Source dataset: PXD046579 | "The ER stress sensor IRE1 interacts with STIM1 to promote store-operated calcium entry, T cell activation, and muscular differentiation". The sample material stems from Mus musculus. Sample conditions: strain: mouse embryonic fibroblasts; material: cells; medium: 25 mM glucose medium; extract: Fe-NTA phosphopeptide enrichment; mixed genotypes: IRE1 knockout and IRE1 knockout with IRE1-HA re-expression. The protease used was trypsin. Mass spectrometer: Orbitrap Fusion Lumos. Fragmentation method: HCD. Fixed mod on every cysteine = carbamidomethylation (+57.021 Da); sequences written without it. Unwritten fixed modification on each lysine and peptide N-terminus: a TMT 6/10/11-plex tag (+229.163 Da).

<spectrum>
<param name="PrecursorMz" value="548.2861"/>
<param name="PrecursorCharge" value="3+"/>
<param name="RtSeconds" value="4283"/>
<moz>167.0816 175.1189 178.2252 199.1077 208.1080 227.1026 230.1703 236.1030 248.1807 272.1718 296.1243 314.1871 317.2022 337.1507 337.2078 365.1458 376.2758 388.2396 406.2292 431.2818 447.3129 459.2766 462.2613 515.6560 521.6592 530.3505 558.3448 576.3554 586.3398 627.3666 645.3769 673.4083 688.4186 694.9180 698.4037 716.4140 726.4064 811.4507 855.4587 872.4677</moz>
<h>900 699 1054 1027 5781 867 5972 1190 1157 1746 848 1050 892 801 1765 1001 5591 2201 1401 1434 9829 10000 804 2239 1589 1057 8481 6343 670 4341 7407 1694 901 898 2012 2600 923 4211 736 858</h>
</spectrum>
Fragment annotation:
ion	m/z
b(3)	459.28
y(2)	447.31
b(4)	558.34
b(5)	645.38
y(3)	576.36
cleaved tag	230.17
y(1)	376.28
b(5)-H2O	627.37
b(6)	716.41
b(2)	388.24
b(6)-H2O	698.40
y(4)++	337.21
y(4)	673.41
a(3)	431.28
a(4)	530.35
int(PE-CO)	199.11
a(6)	688.42
b(1)	317.20
int(PE)	227.10
b(8)-H3PO4	872.47
Candidate: SAAVSASS(ph)PEAK
Chance of being right: 70%
Other possibilities: SAAVSAS(ph)SPEAK (prob. 25%)
Source protein: DNA mismatch repair protein Msh6 (Msh6, P54276)
Residues: 56-67
Organism: Mus musculus
Neutral mass: 1641.836 Da